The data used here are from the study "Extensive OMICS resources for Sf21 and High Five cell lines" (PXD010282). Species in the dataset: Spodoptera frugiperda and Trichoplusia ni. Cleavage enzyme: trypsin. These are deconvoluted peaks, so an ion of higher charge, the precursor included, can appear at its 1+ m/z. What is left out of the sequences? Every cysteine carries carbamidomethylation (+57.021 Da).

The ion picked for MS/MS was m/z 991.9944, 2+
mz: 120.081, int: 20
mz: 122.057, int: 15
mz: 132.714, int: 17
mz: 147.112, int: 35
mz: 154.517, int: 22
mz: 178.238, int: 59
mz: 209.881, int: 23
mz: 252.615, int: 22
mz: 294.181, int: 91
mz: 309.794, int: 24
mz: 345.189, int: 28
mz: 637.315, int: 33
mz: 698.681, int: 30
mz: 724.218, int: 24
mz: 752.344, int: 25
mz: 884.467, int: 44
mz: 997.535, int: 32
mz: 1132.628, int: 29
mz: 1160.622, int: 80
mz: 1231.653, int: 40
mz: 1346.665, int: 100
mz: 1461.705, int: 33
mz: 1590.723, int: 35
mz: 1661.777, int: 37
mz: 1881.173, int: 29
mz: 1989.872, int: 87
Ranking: {"TSRPNTNILYAN[Deamidated]DEVFK": "99%"}
Monoisotopic mass: 1981.9745 Da
Error: -0.1 ppm
Bond coverage: 10 of 16
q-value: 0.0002
Source protein: transketolase (LOC113499721, A0A7E5W6G7)
Location: 472-488
Precursor neutral mass: 1981.974 Da
Annotation: 147.11: y1+, 294.18: y2+, 637.32: y5+, 752.34: y6+, 345.19: b3+, 884.47: b8+, 997.54: b9+, 1160.62: b10+, 1231.65: b11+, 1346.67: b12+, 1461.71: b13+, 1590.72: b14+, 120.08: imm F